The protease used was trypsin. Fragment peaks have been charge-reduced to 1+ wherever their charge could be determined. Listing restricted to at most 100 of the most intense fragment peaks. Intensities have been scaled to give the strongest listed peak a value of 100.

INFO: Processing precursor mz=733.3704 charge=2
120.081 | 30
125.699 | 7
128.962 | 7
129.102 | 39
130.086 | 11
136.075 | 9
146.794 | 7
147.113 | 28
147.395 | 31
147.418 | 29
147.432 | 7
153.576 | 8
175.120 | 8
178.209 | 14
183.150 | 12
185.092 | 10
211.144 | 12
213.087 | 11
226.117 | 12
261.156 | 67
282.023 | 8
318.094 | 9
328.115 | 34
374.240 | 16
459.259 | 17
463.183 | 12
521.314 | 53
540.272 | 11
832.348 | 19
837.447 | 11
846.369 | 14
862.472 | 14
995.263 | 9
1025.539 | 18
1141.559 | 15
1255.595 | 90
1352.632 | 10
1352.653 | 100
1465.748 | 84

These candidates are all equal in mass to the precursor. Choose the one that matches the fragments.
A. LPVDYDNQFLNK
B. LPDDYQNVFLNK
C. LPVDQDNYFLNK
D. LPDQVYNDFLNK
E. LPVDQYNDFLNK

Candidate B: LPDDYQNVFLNK.

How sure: 99%
Peak labels: y1+ 147.113; y2+ 261.156; y3+ 374.240; y4+ 521.314; y7+ 862.472; y8+ 1025.539; y10+ 1255.595; y11+ 1352.653; b2+ 211.144; b7+ 846.369; y1-H2O+ 129.102; y1-NH3+ 130.086; a2+ 183.150; int PD-CO 185.092; int PD 213.087; int PDD 328.115; F immonium 120.081; Y immonium 136.075